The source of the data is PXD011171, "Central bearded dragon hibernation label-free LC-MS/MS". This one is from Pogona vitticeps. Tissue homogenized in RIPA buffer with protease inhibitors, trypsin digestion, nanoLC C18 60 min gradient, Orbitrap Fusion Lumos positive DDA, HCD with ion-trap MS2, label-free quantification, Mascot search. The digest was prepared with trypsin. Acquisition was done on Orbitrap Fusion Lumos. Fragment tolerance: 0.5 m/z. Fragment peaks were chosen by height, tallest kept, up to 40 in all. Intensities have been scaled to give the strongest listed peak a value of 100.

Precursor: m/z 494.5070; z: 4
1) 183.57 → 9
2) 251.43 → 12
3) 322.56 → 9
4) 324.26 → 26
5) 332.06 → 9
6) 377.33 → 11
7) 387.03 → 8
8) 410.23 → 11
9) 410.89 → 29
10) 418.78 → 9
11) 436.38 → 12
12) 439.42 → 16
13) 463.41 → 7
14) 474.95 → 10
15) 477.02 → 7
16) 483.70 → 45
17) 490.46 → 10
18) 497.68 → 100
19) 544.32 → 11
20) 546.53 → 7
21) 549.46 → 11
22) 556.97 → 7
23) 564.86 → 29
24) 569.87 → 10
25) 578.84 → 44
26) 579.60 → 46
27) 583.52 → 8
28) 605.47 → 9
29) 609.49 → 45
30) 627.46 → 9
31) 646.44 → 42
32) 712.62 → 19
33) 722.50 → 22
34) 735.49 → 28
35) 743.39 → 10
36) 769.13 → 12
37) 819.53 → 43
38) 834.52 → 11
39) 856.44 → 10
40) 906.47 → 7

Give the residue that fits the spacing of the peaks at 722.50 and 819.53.
They sit 97.03 apart, and that matches proline (P) (residue mass 97.05).

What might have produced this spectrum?
HLKQYGEHYPLGLYEK, 99%

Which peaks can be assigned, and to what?
y3 = 439.42, y5 = 609.49, y6 = 722.50, y7 = 819.53, y11(3+) = 436.38, b2 = 251.43, b7 = 856.44, b8(2+) = 497.68, b8(3+) = 332.06, b9(2+) = 578.84, b10(2+) = 627.46, b10(3+) = 418.78, b12(2+) = 712.62, b13(2+) = 769.13, b9-H2O(2+) or y14-H2O(3+) = 569.87